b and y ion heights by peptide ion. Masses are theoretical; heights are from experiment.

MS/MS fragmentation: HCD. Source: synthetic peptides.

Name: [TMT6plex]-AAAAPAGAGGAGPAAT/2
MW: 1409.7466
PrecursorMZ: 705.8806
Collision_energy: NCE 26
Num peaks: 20
191.103 41 y2
301.207 41 b1
359.193 673 y4
372.244 41 b2
416.214 510 y5
443.282 143 b3
487.251 82 y6
514.319 836 b4
544.273 82 y7
601.294 122 y8
682.409 245 b6
729.353 41 y10
739.430 143 b7
810.467 428 b8
867.489 204 b9
897.442 102 y12
924.510 285 b10
995.547 979 b11
1052.569 999 b12
1220.658 61 b14

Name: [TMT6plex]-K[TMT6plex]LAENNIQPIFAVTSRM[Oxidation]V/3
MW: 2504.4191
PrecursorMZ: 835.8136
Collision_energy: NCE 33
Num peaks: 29
294.218 20 b1(2+)
350.760 30 b2(2+)
386.278 40 b3(2+)
450.800 80 b4(2+)
507.821 160 b5(2+)
508.255 10 y4
564.843 999 b6(2+)
568.810 30 y10(2+)
587.428 30 b1
609.302 60 y5
621.385 649 b7(2+)
685.414 939 b8(2+)
700.512 20 b2
708.371 60 y6
733.940 20 b9(2+)
771.549 20 b3
779.408 70 y7
790.482 80 b10(2+)
864.016 20 b11(2+)
899.535 20 b12(2+)
900.592 30 b4
926.476 110 y8
1014.635 20 b5
1039.560 30 y9
1128.678 90 b6
1136.613 280 y10
1241.762 60 b7
1264.672 50 y11
1369.820 60 b8

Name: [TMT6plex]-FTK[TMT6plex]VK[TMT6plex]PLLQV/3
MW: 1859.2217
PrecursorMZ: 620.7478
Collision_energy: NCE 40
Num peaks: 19
118.086 242 y1
246.145 393 y2
359.229 151 y3
377.239 666 b1
418.276 424 b3(2+)
467.810 424 b4(2+)
478.286 212 b2
569.366 817 y5
646.439 999 b5(2+)
691.979 61 y8(2+)
694.965 91 b6(2+)
742.502 182 y9(2+)
751.507 666 b7(2+)
808.049 333 b8(2+)
835.544 212 b3
872.079 61 b9(2+)
926.624 212 y6
934.613 212 b4
1025.692 61 y7